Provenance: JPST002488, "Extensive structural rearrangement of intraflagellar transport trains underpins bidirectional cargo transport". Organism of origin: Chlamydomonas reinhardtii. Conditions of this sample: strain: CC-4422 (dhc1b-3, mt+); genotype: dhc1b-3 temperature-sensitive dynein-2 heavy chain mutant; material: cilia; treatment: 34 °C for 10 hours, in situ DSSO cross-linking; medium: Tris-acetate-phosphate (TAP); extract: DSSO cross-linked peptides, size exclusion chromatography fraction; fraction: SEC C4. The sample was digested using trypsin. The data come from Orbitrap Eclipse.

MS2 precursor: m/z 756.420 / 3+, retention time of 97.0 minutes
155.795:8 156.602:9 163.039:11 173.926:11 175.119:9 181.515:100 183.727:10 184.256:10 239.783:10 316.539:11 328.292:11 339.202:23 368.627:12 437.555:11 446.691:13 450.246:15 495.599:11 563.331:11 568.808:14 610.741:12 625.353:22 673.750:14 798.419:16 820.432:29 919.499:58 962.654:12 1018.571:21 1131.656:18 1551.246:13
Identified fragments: 175.119: y1+ +R; 450.246: y3+ +FQ; 563.331: y4+ +L; 820.432: y6+ +EQ; 919.499: y7+ +V; 1018.571: y8+ +V; 1131.656: y9+ +L; 339.202: b3+ +QPL; 798.419: b7+
Matches:
1. QPLMVQTPLQLVVEQLFQR	secure
PTMs: none; Formula: C103H171N27O28S; Calculated monoisotopic mass: 2266.2508 Da; Cleavages seen: 9 of 18; Taxon: Chlamydomonas reinhardtii; Measured neutral mass: 2266.238 Da